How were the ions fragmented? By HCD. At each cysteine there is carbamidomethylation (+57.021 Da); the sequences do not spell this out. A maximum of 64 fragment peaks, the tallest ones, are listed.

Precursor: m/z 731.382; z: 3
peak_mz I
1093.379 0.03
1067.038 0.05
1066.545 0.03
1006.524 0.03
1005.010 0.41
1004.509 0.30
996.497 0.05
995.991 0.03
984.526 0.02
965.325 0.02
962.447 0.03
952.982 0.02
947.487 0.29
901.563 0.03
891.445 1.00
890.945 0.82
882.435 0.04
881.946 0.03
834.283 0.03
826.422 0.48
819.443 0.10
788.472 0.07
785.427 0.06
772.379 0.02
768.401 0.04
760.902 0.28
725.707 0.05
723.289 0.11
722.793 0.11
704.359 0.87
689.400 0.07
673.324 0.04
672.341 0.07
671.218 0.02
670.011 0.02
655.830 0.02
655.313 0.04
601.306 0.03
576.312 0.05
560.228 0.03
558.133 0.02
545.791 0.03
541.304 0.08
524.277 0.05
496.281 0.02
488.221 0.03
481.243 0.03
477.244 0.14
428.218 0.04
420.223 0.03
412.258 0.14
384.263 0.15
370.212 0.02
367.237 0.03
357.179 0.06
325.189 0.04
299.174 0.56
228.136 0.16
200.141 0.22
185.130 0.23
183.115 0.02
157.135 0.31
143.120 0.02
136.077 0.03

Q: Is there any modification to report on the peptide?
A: No modifications to list.

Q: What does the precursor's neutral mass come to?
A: The calculation (m/z − 1.00728) × 3 returns 2191.124 Da.

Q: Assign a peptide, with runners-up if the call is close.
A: ALNIEMLPGYRDPYSSRPL
Confidence: confident, 99%
Could also be: none

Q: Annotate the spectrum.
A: y7 at 819.443; y9^2 at 545.791; y11^2 at 655.830; y12^2 at 704.359; y13^2 at 760.902; y14^2 at 826.422; y15^2 at 890.945; y16^2 at 947.487; y17^2 at 1004.509; y17^3 at 670.011; b2 at 185.130; b3 at 299.174; b4 at 412.258; b5 at 541.304; b6 at 672.341; b7 at 785.427; y4-NH3^2 at 228.136; y15-H2O^2 at 881.946; y15-NH3^2 at 882.435; y17-NH3^2 at 995.991; b5-NH3 at 524.277; b6-NH3 at 655.313; b7-NH3 at 768.401; a2 at 157.135; a4 at 384.263; prec-NH3^3 at 725.707; int NIE at 357.179; int NIEM at 488.221; imm. Y at 136.077; y15^2 M+1 at 891.445; y17-NH3^2 M+1 at 996.497; y17^2 M+1 at 1005.010